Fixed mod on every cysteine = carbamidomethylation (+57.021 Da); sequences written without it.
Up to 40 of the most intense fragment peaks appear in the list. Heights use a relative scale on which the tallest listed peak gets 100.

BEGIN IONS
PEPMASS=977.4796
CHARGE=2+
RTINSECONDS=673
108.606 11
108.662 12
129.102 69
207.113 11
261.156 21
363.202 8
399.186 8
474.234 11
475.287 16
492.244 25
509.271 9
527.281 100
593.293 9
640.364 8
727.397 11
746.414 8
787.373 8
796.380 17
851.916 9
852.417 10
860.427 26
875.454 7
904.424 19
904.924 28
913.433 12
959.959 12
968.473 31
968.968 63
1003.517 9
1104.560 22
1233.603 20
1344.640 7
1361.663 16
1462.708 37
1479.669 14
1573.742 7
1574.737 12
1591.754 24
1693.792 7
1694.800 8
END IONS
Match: AYKETQETQERDTLNK (0.99)
Formula: C81H132N24O32 | Monoisotopic mass: 1952.9439 Da | Share of listed intensity explained: 76% | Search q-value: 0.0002
Fragment matches: y1-H2O = 129.102; a2 = 207.113; y2 = 261.156; b3 = 363.202; b4-H2O = 474.234; y4 = 475.287; b4 = 492.244; b5 = 593.293; y6 = 746.414; y13-H2O++ = 787.373; y13++ = 796.380; y14-NH3++ = 851.916; y14-NH3++ iso1 = 852.417; y14++ = 860.427; y7 = 875.454; b15++ = 904.424; b15++ iso1 = 904.924; parent-H2O++ = 968.473; parent-NH3++ = 968.968; y8 = 1003.517; y9 = 1104.560; y10 = 1233.603; y11-NH3 = 1344.640; y11 = 1361.663; y12 = 1462.708; b12 = 1479.669; y13-H2O = 1573.742; y13-NH3 = 1574.737; y13 = 1591.754; b14 = 1693.792; b14 iso1 = 1694.800

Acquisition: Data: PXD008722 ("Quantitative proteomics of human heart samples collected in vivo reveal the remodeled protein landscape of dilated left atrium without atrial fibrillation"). The analysed material came from Homo sapiens. Recorded for this sample: material: right atrium biopsy; clinical group: mitral valve regurgitation; fraction: 7. Cleavage enzyme: trypsin. Mass spectrometer Q Exactive, fragmentation HCD.